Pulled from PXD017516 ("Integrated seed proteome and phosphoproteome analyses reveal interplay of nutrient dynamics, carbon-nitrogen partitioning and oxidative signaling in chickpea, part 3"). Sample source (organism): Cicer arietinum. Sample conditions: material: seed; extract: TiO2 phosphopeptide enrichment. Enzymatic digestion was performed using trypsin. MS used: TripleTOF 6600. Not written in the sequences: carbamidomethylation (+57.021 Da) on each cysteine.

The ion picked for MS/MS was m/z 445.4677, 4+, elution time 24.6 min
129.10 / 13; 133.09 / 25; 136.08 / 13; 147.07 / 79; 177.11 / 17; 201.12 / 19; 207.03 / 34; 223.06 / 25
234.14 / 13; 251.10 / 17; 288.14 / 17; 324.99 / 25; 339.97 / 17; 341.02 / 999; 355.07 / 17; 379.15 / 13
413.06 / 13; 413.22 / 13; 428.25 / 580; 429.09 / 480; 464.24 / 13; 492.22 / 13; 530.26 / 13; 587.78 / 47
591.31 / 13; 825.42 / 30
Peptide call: FCALIDYAPHSNKDK - 90%
Measured neutral mass: 1777.842 Da
Order not fixed by the main ion series: F1-A3, Y7-A8, P9-H10, S11-K15
Matched peaks:
129.10 / 13 (y1-H2O); 133.09 / 25 (unknown); 136.08 / 13 (Y immonium); 147.07 / 79 (unknown); 177.11 / 17 (unknown); 201.12 / 19 (unknown); 207.03 / 34 (unknown); 223.06 / 25 (unknown)
234.14 / 13 (unknown); 251.10 / 17 (unknown); 288.14 / 17 (unknown); 324.99 / 25 (unknown); 339.97 / 17 (unknown); 341.02 / 999 (unknown); 355.07 / 17 (unknown); 379.15 / 13 (b3)
413.06 / 13 (unknown); 413.22 / 13 (y7^2); 428.25 / 580 (unknown); 429.09 / 480 (unknown); 464.24 / 13 (unknown); 492.22 / 13 (b4); 530.26 / 13 (y9^2); 587.78 / 47 (y10^2)
591.31 / 13 (y5); 825.42 / 30 (y7)